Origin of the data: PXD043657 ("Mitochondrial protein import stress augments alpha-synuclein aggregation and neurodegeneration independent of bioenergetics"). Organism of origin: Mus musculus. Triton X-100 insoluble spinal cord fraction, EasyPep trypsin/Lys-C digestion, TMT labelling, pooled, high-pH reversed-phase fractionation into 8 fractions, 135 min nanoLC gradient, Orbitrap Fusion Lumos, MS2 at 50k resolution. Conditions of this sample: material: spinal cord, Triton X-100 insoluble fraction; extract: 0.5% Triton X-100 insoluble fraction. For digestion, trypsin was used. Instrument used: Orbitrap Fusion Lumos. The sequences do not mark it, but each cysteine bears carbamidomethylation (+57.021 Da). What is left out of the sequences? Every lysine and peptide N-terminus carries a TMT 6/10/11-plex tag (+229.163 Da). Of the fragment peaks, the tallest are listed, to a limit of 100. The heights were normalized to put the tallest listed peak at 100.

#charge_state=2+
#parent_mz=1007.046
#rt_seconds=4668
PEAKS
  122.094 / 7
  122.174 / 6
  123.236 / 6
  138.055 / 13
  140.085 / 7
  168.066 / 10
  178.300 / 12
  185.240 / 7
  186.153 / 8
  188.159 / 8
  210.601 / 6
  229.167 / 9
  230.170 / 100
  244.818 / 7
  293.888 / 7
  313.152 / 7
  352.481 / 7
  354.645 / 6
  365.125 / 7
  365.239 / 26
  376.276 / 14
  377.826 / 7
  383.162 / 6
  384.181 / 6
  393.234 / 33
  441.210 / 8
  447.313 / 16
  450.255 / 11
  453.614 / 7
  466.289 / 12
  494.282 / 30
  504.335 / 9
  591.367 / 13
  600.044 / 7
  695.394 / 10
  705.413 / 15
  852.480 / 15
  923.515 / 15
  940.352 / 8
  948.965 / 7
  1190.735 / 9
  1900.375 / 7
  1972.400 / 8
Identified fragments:
y1 +K: 376.276
y2 +A: 447.313
y3 +G: 504.335
y4 +S: 591.367
y5 +N: 705.413
y6 +F: 852.480
y7 +A: 923.515
b1 +Y: 393.234
b2 +T: 494.282
a1: 365.239
a2: 466.289
internal PSQ: 313.152
internal PSQQ: 441.210
tag ion: 230.170
Sequences that fit:
1. YTPSQQGVAFNSGAK, confident
Formula: C84[13C]8H143N21[15N]2O27; Calculated monoisotopic mass: 2012.0733 Da; Explained intensity: 58%; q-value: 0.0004; Protein: SNW domain-containing protein 1 (Snw1, Q9CSN1); Protein positions: 179-193; Measured neutral mass: 2012.077 Da; Residues the ladder does not order: P3-V8